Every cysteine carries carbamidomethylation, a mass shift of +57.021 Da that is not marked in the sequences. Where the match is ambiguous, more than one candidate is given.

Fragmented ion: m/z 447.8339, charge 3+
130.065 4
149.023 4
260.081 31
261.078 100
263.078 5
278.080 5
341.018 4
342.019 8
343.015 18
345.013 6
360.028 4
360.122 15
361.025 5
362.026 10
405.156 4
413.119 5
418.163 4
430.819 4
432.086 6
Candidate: NCMDIDECER
Probability correct: 0.60
Precursor neutral mass: 1340.480 Da
Peak identities: no ion series assigned

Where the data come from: The sample: material: biological traces on historical clothing; extract: SDS-PAGE single band, trypsin digest. The protease here was trypsin. Acquisition was done on Orbitrap Astral.